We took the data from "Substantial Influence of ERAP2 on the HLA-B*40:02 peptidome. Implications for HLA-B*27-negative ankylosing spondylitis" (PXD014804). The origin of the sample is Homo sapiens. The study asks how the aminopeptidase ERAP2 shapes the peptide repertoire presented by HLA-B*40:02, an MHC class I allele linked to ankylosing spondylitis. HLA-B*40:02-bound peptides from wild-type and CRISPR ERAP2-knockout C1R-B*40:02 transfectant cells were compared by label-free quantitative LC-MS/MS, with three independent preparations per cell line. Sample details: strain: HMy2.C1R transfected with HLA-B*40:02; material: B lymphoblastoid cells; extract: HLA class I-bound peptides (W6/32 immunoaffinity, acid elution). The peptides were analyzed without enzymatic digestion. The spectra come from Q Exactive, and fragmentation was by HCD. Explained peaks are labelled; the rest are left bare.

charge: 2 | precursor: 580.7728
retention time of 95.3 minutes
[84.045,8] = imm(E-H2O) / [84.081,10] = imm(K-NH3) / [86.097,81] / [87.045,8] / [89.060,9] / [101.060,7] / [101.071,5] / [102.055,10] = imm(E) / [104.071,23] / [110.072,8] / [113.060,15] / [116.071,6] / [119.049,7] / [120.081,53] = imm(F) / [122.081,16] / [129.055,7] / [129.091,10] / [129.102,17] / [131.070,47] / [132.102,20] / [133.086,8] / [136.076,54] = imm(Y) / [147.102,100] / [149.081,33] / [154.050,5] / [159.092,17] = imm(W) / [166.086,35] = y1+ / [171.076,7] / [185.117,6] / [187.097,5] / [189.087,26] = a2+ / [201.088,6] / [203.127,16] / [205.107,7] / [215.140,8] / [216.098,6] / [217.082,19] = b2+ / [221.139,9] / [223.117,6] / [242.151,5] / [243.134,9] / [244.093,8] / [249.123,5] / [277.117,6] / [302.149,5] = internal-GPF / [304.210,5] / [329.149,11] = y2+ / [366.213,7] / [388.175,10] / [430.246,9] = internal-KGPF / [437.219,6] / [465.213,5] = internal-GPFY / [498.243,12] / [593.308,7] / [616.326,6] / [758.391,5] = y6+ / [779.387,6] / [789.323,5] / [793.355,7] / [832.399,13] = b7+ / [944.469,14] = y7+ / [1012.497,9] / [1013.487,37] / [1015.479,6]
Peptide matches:
1) SEWKGPFYF - 99%
Mods: none; Elemental formula: C59H73N11O14; Mass error: -2.4 ppm; Bond coverage: 4 of 8; Protein match: Serine/threonine-protein phosphatase CPPED1 (CPPED1, Q9BRF8); Organism: Homo sapiens; Measured neutral mass: 1159.531 Da